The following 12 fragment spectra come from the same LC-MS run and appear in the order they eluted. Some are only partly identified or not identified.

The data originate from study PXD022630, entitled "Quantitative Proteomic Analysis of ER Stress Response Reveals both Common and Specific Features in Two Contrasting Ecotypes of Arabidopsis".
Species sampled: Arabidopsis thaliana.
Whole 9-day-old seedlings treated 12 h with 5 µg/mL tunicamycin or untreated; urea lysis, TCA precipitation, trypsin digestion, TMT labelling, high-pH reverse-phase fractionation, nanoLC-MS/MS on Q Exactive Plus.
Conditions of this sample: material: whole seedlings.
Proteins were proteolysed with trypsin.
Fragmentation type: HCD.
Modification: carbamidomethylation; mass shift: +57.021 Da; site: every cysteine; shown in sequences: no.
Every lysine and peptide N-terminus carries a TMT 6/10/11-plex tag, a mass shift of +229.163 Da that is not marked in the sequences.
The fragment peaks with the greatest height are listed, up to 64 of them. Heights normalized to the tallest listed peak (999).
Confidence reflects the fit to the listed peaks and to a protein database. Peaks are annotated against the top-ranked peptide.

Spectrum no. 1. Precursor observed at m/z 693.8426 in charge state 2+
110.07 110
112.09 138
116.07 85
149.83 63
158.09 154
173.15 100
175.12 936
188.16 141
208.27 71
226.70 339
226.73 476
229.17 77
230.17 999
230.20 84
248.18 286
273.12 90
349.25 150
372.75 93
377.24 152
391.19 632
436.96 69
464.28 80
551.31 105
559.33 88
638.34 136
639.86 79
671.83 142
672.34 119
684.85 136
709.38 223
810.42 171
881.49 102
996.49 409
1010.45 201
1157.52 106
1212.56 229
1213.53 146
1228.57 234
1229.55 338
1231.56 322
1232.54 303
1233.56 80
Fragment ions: nothing assigned
First choice: not identified

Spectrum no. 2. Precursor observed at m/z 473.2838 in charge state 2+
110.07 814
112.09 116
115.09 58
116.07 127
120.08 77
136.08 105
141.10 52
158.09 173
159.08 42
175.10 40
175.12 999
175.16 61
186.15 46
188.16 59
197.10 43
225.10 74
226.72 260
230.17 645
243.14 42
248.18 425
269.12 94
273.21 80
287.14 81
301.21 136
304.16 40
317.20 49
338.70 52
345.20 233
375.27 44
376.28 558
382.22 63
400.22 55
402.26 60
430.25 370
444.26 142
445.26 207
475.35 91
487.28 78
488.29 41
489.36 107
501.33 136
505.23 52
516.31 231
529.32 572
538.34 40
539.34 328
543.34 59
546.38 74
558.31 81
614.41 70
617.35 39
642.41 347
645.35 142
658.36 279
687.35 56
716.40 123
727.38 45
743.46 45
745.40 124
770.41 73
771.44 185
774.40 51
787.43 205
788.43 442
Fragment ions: nothing assigned
First choice: no peptide assigned

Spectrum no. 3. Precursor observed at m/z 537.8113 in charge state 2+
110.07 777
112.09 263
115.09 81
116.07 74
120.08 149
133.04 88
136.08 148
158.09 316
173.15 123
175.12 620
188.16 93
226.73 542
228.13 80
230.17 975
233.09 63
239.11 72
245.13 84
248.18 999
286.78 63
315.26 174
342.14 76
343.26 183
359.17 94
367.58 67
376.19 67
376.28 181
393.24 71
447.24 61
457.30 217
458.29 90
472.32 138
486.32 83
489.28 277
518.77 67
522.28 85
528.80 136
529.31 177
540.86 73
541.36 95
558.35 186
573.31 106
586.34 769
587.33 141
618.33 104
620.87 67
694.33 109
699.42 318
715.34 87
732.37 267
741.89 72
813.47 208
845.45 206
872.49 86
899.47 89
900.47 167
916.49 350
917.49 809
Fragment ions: 175.12 = y1 +R, 376.19 = y3 +NS, 489.28 = y4 +L, 618.33 = y5 +E, 732.37 = y6 +N, 343.26 = b1 +L, 457.30 = b2 +N, 586.34 = b3 +E, 699.42 = b4 +L, 813.47 = b5 +N, 158.09 = y1-NH3, 245.13 = y2-NH3, 359.17 = y3-NH3, 715.34 = y6-NH3, 315.26 = a1, 558.35 = a3, 528.80 = precursor-H2O++, 529.31 = precursor-NH3++, 112.09 = immonium R-NH3, 230.17 = cleaved tag
First choice: LNELNSR
Probability: 95%

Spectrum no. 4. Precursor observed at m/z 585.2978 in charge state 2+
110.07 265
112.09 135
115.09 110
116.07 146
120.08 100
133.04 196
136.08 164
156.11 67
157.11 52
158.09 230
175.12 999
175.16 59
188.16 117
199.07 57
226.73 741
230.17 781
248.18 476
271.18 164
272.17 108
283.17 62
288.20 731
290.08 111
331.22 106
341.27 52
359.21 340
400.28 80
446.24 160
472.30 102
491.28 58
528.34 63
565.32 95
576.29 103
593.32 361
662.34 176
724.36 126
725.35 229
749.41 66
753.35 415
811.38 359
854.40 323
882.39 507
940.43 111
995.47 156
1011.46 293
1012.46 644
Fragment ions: 175.12 = y1 +R, 288.20 = y2 +I, 724.36 = y5 +FCE, 811.38 = y6 +S, 359.21 = b1 +E, 446.24 = b2 +S, 593.32 = b3 +F, 753.35 = b4 +C, 882.39 = b5 +E, 995.47 = b6 +I, 157.11 = y1-H2O, 158.09 = y1-NH3, 271.18 = y2-NH3, 331.22 = a1, 565.32 = a3, 725.35 = a4, 854.40 = a5, 576.29 = precursor-H2O++, 290.08 = internal CE, 112.09 = immonium R-NH3, 120.08 = immonium F, 133.04 = immonium C(cam), 230.17 = cleaved tag
First choice: ESFCEIR
Probability: 90%

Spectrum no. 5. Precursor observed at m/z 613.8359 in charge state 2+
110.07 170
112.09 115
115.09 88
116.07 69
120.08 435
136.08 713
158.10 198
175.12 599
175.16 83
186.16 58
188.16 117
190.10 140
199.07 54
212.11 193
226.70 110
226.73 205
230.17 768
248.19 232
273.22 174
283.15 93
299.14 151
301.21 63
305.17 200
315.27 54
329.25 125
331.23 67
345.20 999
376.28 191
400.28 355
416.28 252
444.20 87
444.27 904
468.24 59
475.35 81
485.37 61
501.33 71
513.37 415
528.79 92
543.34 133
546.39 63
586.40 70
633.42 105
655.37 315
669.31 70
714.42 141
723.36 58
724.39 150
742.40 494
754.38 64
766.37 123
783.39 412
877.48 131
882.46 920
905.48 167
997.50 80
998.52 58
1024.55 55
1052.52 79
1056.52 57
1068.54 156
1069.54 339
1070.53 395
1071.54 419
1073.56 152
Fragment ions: 175.12 = y1 +R, 783.39 = y6, 882.46 = y7 +V, 345.20 = b1 +D, 444.27 = b2 +V, 655.37 = b4 +PN, 742.40 = b5 +S, 905.48 = b6 +Y, 158.10 = y1-NH3, 305.17 = y2-NH3, 468.24 = y3-NH3, 669.31 = y5-NH3, 766.37 = y6-NH3, 724.39 = b5-H2O, 416.28 = a2, 714.42 = a5, 877.48 = a6, 212.11 = internal PN, 299.14 = internal PNS, 112.09 = immonium R-NH3, 120.08 = immonium F, 136.08 = immonium Y, 230.17 = cleaved tag
First choice: DVPNSYFR
Probability: 95%

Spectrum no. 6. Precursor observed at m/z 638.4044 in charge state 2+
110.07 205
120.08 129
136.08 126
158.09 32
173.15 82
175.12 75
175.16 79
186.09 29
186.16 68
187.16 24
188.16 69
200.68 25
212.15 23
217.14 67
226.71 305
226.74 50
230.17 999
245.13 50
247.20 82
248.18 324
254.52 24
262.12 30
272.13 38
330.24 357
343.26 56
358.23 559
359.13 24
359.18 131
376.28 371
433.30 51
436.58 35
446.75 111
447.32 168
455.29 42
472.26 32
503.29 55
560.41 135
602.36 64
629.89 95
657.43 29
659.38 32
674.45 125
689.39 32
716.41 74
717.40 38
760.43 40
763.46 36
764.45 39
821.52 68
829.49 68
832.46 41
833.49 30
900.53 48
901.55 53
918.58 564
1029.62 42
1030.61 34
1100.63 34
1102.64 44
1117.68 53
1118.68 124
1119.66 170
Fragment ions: 376.28 = y1 +K, 447.32 = y2 +A, 560.41 = y3 +L, 674.45 = y4 +N, 821.52 = y5 +F, 918.58 = y6 +P, 358.23 = b1 +Q, 455.29 = b2 +P, 602.36 = b3 +F, 716.41 = b4 +N, 829.49 = b5 +L, 900.53 = b6 +A, 657.43 = y4-NH3, 901.55 = y6-NH3, 330.24 = a1, 629.89 = precursor-NH3++, 217.14 = internal PF-CO, 245.13 = internal PF, 262.12 = internal FN, 359.18 = internal PFN, 472.26 = internal PFNL, 120.08 = immonium F, 230.17 = cleaved tag
First choice: QPFNLAK
Probability: 90%

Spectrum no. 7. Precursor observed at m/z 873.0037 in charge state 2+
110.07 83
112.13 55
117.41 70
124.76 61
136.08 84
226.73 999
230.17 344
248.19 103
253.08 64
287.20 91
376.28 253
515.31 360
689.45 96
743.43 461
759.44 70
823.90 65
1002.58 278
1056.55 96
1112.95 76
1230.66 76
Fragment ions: 376.28 = y1 +K, 689.45 = y4 +EAL, 1002.58 = y7 +PTD, 1230.66 = y9 +ID, 287.20 = b1 +G, 515.31 = b3 +LD, 743.43 = b5 +ID, 1056.55 = b8 +PTD, 230.17 = cleaved tag
First choice: GLDIDPTDEALK
Probability: 90%

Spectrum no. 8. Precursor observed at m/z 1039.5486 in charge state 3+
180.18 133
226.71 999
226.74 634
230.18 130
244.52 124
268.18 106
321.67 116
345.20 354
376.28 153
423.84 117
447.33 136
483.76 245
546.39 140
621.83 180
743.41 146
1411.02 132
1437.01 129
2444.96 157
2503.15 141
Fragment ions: nothing assigned
First choice: no peptide assigned

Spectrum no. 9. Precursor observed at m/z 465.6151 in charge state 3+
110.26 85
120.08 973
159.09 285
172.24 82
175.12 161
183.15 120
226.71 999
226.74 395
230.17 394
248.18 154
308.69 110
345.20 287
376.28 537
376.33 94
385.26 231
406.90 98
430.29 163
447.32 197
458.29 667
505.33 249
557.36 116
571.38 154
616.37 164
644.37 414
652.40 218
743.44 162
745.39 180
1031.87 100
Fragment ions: 376.28 = y1 +K, 505.33 = y2 +E, 652.40 = y3 +F, 345.20 = b1 +D, 458.29 = b2 +I, 644.37 = b3 +W, 743.44 = b4 +V, 430.29 = a2, 616.37 = a3, 120.08 = immonium F, 159.09 = immonium W, 230.17 = cleaved tag
First choice: DIWVFEK
Probability: 95%

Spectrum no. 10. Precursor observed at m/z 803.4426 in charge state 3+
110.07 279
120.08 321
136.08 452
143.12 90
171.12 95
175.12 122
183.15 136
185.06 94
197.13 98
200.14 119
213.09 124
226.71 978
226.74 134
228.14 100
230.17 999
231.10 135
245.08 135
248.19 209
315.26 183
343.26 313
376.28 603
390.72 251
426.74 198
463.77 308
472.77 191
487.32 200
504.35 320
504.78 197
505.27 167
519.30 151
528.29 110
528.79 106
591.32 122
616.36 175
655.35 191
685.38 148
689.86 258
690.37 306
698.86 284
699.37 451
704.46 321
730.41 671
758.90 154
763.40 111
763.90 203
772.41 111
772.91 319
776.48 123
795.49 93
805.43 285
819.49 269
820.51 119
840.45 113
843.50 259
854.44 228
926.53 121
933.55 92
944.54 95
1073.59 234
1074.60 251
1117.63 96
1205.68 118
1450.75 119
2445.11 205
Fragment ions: 376.28 = y1 +K, 504.35 = y2 +Q, 704.46 = y4 +SL, 819.49 = y5 +D, 487.32 = b3 +GSL, 616.36 = b4 +E, 730.41 = b5 +N, 843.50 = b6 +I, 944.54 = b7 +T, 1073.59 = b8 +E, 926.53 = b7-H2O, 230.17 = cleaved tag, 820.51 = y5 iso1, 1074.60 = b8 iso1
First choice: GSLENITEMASNLDSLQK
Probability: 99%

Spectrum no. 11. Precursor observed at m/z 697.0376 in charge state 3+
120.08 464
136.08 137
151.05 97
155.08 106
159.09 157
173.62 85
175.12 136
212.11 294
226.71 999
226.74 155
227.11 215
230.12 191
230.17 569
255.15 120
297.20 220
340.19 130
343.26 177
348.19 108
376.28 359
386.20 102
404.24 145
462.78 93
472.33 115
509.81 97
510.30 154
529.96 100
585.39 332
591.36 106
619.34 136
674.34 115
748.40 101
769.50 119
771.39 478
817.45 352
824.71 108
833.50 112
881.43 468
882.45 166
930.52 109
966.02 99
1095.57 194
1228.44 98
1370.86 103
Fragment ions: 175.12 = y1 +R, 674.34 = y5, 771.39 = y6 +P, 386.20 = y6++, 1095.57 = y10, 343.26 = b1 +L, 619.34 = b3 +M[Oxidation]E, 881.43 = b5 +FD, 255.15 = y2-NH3, 748.40 = b4-H2O, 817.45 = b5-CH4SO, 930.52 = b6-CH4SO, 591.36 = a3, 212.11 = internal PGG, 340.19 = internal IPE, 120.08 = immonium F, 159.09 = immonium W, 230.17 = cleaved tag
First choice: LM[Oxidation]EFDLPGGIPESWPR
Probability: 90%

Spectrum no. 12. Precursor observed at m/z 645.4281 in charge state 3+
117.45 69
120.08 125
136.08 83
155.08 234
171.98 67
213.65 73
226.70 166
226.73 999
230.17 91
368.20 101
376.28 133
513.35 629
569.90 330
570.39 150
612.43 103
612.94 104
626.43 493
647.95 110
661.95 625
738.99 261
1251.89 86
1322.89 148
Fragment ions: nothing assigned
First choice: unidentified